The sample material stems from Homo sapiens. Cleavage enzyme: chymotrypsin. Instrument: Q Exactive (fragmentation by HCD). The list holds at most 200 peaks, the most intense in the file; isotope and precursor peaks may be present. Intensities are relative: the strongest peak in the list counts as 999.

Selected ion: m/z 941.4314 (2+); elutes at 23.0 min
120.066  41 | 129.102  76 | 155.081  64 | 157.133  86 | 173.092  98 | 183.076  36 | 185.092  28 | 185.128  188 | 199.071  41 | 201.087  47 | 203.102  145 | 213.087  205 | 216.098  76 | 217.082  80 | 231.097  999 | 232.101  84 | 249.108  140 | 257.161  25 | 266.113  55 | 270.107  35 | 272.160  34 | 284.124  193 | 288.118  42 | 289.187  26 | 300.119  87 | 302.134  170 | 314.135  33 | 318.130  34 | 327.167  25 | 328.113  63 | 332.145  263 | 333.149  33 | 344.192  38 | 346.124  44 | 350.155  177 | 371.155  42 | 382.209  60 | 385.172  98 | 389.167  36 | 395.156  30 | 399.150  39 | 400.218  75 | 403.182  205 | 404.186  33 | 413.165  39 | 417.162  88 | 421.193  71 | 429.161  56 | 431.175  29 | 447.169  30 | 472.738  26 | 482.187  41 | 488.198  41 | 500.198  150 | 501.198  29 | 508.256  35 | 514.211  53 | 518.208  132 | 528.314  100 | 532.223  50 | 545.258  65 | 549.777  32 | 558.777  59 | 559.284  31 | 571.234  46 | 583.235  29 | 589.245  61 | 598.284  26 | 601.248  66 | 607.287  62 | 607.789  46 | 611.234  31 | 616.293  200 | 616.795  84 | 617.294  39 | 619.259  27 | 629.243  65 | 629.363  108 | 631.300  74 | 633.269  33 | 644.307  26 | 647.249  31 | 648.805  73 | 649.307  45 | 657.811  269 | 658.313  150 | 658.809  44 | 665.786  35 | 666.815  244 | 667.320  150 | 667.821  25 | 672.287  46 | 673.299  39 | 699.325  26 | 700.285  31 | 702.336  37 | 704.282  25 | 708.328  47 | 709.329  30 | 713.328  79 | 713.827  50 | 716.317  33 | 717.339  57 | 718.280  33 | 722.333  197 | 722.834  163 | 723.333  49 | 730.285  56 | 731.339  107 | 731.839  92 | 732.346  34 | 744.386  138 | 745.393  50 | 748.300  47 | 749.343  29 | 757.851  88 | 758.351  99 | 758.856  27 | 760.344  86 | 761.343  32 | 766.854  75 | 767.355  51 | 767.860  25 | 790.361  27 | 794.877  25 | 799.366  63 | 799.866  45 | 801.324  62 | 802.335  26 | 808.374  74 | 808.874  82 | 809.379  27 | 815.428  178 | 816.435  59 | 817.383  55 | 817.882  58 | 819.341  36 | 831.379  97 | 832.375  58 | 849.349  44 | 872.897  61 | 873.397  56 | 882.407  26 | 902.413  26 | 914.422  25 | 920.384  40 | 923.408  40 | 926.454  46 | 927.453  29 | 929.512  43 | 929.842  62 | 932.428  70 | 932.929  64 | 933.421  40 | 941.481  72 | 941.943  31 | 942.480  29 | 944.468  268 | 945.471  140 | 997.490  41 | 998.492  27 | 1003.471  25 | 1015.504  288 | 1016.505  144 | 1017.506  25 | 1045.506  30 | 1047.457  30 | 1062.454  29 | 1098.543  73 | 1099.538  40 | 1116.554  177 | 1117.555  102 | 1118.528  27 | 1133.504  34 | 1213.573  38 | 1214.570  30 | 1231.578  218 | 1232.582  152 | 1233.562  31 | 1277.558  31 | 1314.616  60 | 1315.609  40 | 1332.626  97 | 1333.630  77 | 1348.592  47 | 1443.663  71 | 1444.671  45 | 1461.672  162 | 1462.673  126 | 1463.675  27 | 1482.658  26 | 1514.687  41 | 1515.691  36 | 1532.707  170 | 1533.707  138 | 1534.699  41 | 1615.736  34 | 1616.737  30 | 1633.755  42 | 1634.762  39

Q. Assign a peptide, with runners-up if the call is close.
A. LASQKTDAEATDTEATET (99%)

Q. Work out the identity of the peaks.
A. y(2)-H2O at 231.097, b(10) at 1015.504, b(13)-H2O++ at 657.811, b(9) at 944.468, y(3)-H2O at 332.145, b(13)++ at 666.815, b(12) at 1231.578, y(4)-H2O at 403.182, b(12)++ at 616.293, b(14)-H2O++ at 722.333, internal EAT-H2O at 284.124, b(2) at 185.128, b(8) at 815.428, b(11) at 1116.554, y(3) at 350.155, b(15) at 1532.707, internal EAT at 302.134, b(14)-H2O++ isotope at 722.834, b(14) at 1461.672, b(12) isotope at 1232.582, b(13)++ isotope at 667.320, b(13)-H2O++ isotope at 658.313, b(10) isotope at 1016.505, y(2) at 249.108, b(9) isotope at 945.471, b(7) at 744.386, b(15) isotope at 1533.707, b(14) isotope at 1462.673, b(6) at 629.363, b(14)++ at 731.339, b(11) isotope at 1117.555, b(5) at 528.314, b(15)-NH3++ at 758.351, internal AT at 173.092, b(13) at 1332.626, b(14)++ isotope at 731.839, internal TDAE at 417.162, b(15)-H2O++ at 757.851, internal TDT-H2O at 300.119, a(2) at 157.133, b(12)++ isotope at 616.795, y(2)-H2O isotope at 232.101, b(16)-NH3++ at 808.874, internal TD at 217.082, b(13) isotope at 1333.630, internal SQ at 216.098, b(15)++ at 766.854, b(4) at 400.218, b(16)-H2O++ at 808.374, b(11)-H2O at 1098.543, y(4) at 421.193, b(14)-H2O at 1443.663, parent-H2O++ at 932.428, internal AT-H2O at 155.081, parent-H2O++ isotope at 932.929, internal DTE-H2O at 328.113, b(12)-H2O++ at 607.287, b(17)-H2O++ at 872.897, b(13)-H2O at 1314.616, b(4)-H2O at 382.209, b(11)++ at 558.777, b(8) isotope at 816.435, b(16)++ isotope at 817.882, b(17)-H2O++ isotope at 873.397, b(16)++ at 817.383, b(15)++ isotope at 767.355, b(7) isotope at 745.393, y(5)-H2O at 532.223, b(14)-H2O++ 2nd isotope at 723.333, y(7)-H2O at 748.300, internal AE at 201.087, b(9)-H2O at 926.454, b(12)-H2O++ isotope at 607.789, b(14)-H2O isotope at 1444.671, y(8)-H2O at 849.349, b(13)-H2O++ 2nd isotope at 658.809, internal DTE at 346.124, b(16) at 1633.755, internal TDA at 288.118, b(15) 2nd isotope at 1534.699, b(15)-H2O at 1514.687, b(10)-H2O at 997.490, internal TD-H2O at 199.071, y(1) at 120.066, y(9)-H2O at 920.384, b(13)-H2O isotope at 1315.609, b(11)-H2O isotope at 1099.538, b(12)++ 2nd isotope at 617.294, b(16) isotope at 1634.762, internal SQK at 344.192, b(12)-H2O at 1213.573, b(15)-H2O isotope at 1515.691, internal ATDT at 389.167, internal AE-H2O at 183.076, internal TDA-H2O at 270.107, b(10)++ at 508.256, b(16)-H2O at 1615.736, b(14)++ 2nd isotope at 732.346, b(3) at 272.160, internal TDT at 318.130, y(3)-H2O isotope at 333.149, y(4)-H2O isotope at 404.186, y(6)-H2O at 633.269, b(11)-H2O++ at 549.777, b(11)++ isotope at 559.284, internal TDTE at 447.169, b(16)-H2O isotope at 1616.737, b(12)-H2O isotope at 1214.570, b(9)-H2O isotope at 927.453, internal EATE at 431.175, b(10)-H2O isotope at 998.492, b(16)-NH3++ isotope at 809.379, b(14) 2nd isotope at 1463.675, b(15)-NH3++ isotope at 758.856, b(9)++ at 472.738, b(15)++ 2nd isotope at 767.860, b(13)++ 2nd isotope at 667.821, b(10) 2nd isotope at 1017.506, internal QK at 257.161